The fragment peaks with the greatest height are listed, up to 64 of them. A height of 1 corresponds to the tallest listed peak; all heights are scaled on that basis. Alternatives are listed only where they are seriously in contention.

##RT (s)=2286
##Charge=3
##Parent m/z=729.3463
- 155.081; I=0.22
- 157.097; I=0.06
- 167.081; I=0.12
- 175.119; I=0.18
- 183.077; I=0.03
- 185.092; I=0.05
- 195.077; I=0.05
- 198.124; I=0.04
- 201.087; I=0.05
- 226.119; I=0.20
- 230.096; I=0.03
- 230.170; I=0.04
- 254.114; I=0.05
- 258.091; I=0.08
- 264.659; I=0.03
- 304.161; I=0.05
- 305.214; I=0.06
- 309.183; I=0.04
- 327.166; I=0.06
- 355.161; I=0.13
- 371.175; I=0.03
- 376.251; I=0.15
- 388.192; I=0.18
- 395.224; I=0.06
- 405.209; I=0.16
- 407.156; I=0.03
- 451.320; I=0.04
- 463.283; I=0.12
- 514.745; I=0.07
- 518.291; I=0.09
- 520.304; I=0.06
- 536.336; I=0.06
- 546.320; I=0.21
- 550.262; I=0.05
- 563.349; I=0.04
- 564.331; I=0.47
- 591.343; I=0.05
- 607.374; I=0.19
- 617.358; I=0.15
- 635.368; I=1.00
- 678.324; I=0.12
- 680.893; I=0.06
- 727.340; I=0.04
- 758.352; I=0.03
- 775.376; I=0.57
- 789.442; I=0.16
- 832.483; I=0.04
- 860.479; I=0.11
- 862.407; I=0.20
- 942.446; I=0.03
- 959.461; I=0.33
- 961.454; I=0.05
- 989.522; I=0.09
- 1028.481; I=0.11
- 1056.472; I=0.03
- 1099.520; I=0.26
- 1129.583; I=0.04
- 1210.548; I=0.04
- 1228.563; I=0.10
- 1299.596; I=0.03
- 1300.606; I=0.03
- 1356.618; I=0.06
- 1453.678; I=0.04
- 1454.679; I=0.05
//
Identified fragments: 175.119 y1+, 304.161 y2+, 405.209 y3+, 518.291 y4+, 678.324 y5+, 775.376 y6+, 388.192 y6++, 862.407 y7+, 959.461 y8+, 376.251 b1+, 463.283 b2+, 564.331 b3+, 635.368 b4+, 789.442 b6+, 860.479 b7+, 989.522 b8+, 758.352 y6-NH3+, 1028.481 y9-H3PO4+, 514.745 y9-H3PO4++, 1099.520 y10-H3PO4+, 550.262 y10-H3PO4++, 1228.563 y11-H3PO4+, 1299.596 y12-H3PO4+, 1356.618 y13-H3PO4+, 1453.678 y14-H3PO4+, 727.340 y14-H3PO4++, 546.320 b3-H2O+, 617.358 b4-H2O+, 1129.583 b10-H3PO4+, 536.336 a3+, 607.374 a4+, 832.483 a7+, 155.081 internal-PG, 157.097 internal-PS-CO, 167.081 internal-PS-H2O, 183.077 internal-AE-H2O, 185.092 internal-PS, 201.087 internal-AE, 226.119 internal-APG, 230.096 internal-PC[Carbamidomethyl]-CO, 258.091 internal-PC[Carbamidomethyl], 327.166 internal-TAPG, 355.161 internal-PGAE, 371.175 internal-PC[Carbamidomethyl]I, 305.214 cleaved tag, 1300.606 y12-H3PO4+ M+1, 1454.679 y14-H3PO4+ M+1
Proposed sequence: [TMTpro]-ASTAPGAEAS[Phospho]PSPC[Carbamidomethyl]ITER (90%)
Chemical formula: C81[13C]7H146N23[15N]2O35PS; Calculated monoisotopic mass: 2185.0047 Da; Precursor mass error: +5.7 ppm; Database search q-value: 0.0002; Protein's organism: Homo sapiens

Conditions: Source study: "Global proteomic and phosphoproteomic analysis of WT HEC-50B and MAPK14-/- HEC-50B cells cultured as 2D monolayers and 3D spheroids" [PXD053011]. Source organism: Homo sapiens. CSK lysis, reduction/alkylation, LysC/trypsin digestion, TMTpro 16plex labelling, pooling, high pH reversed-phase fractionation, Fe-NTA phosphopeptide enrichment; nanoLC on Aurora C18, 100 min gradient, Orbitrap Exploris 480 turboTMTpro, HCD. The sample: strain: HEC-50B; material: cells; time: 12 days culture; extract: phosphopeptides (Fe-NTA enrichment); mixed conditions: wild type and MAPK14 knockout, 2D monolayer and 3D spheroid; fraction: 4. Proteolysis: trypsin. Instrument: Orbitrap Exploris 480, HCD.